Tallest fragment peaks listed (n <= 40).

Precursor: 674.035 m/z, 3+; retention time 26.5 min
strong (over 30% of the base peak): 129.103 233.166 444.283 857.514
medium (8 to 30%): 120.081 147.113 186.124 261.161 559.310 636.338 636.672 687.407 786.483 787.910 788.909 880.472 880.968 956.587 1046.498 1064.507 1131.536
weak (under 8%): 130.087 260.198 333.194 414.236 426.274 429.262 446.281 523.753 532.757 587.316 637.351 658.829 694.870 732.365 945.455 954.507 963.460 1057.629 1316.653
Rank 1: LFGKWDSETVAVKDPSLK
Reliability: 99%
Modifications: none
Calculated mass: 2019.0677 Da
Intensity explained: 96%
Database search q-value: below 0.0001
Taxon: Methanococcus maripaludis
Observed mass: 2019.083 Da
Stretches of unproven order: G3-K4, S7-E8, P15-S16
Fragment ions: {"y1": 147.113, "y2": 260.198, "y4": 444.283, "y5": 559.310, "y6": 687.407, "y7": 786.483, "y8": 857.514, "y8²⁺": 429.262, "y9": 956.587, "y10": 1057.629, "y12²⁺": 637.351, "y13²⁺": 694.870, "y14²⁺": 787.910, "y16²⁺": 880.472, "y16³⁺": 587.316, "y17³⁺": 636.338, "b2": 261.161, "b4": 446.281, "b8": 963.460, "b9": 1064.507, "b9²⁺": 532.757, "b14²⁺": 788.909, "y1-H2O": 129.103, "y1-NH3": 130.087, "y4-H2O": 426.274, "b8-H2O": 945.455, "b9-H2O": 1046.498, "b9-H2O²⁺": 523.753, "b12-NH3": 1316.653, "b12-NH3²⁺": 658.829, "a2": 233.166, "GK internal": 186.124, "FGK internal": 333.194, "AVKD internal": 414.236, "imm. F": 120.081, "y17³⁺ iso1": 636.672, "y16²⁺ iso1": 880.968}

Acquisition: Organisms in this study: Nitratidesulfovibrio vulgaris str. Hildenborough and Methanococcus maripaludis S2. Experimental condition: material: whole cells; medium: CCMA medium, anaerobic, 37 °C; time: stationary phase. The digest was prepared with trypsin. Spectra from Orbitrap Exploris 480, fragmentation method HCD.